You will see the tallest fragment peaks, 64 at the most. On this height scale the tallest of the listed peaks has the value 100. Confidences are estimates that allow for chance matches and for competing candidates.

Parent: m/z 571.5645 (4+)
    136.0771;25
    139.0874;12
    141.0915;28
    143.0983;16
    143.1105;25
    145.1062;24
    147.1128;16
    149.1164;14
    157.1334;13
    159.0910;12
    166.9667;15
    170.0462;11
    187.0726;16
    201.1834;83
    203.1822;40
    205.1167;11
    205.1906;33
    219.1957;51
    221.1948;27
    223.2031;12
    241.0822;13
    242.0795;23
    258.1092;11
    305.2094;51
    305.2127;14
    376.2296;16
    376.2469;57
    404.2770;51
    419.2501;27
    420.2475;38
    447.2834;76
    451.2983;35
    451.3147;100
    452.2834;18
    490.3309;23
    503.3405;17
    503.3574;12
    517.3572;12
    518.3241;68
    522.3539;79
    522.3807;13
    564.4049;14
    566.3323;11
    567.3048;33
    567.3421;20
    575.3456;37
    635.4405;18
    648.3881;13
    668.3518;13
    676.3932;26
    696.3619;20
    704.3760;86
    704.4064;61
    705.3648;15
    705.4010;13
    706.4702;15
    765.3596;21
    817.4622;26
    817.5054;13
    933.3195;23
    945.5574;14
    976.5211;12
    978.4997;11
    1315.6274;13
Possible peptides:
  (itraq8)-AAAGELQEDSGLMALAK(itraq8): 0.99
Formula: C84[13C]14H167N25[15N]2O32S
Calculated monoisotopic mass: 2282.2402 Da
Measured neutral mass: 2282.229 Da
Order not shown by the fragments: Q7-M13
Ions assigned: 305.21 = cleaved tag | 376.25 = b1 | 447.28 = b2 | 451.31 = y1 | 490.33 = a3 | 518.32 = b3 | 522.35 = y2 | 567.30 = prec-NH3++++ | 575.35 = b4 | 635.44 = y3 | 704.38 = b5 | 706.47 = y4 | 817.46 = b6 | 1315.63 = b11-H2O

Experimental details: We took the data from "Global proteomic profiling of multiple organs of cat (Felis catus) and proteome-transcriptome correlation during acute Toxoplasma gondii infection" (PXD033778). Species sampled: Felis catus. Sample details: time: 7 days post-infection. Digested with trypsin. The instrument used was TripleTOF 5600.